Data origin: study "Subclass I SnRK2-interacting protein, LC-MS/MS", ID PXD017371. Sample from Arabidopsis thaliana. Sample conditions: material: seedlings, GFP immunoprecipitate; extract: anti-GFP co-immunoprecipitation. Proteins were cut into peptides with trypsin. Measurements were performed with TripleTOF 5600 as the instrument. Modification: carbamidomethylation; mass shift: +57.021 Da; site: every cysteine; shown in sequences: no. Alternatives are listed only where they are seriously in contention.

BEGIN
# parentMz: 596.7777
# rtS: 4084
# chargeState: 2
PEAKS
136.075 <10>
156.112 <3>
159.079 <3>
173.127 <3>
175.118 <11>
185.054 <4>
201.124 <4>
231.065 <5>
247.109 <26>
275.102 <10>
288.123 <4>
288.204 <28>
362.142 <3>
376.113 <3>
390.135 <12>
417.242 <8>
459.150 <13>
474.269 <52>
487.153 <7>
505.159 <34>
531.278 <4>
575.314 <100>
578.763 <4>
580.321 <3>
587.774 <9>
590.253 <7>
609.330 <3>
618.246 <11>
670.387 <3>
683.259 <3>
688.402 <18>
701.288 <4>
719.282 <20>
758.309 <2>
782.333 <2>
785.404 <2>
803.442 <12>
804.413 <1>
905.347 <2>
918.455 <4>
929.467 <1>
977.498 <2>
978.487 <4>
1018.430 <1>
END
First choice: [-17.0265]-QYDDLTGEIR
Match probability: 99%
Lower-ranked matches: none close
Modifications: cyclisation to pyroglutamate on the N-terminus | Molecular formula: C51H77N13O20 | Monoisotopic mass: 1191.5408 Da | Intensity explained: 81% | Residues the ladder does not order: Q1-Y2
Annotation:
  136.075 immonium Y
  175.118 y1
  247.109 a2
  275.102 b2
  288.204 y2
  390.135 b3
  417.242 y3
  474.269 y4
  487.153 b4-H2O
  505.159 b4
  575.314 y5
  587.774 prec-H2O++
  618.246 b5
  670.387 y6-H2O
  688.402 y6
  701.288 b6-H2O
  719.282 b6
  758.309 b7-H2O
  785.404 y7-H2O
  905.347 b8
  918.455 y8
  1018.430 b9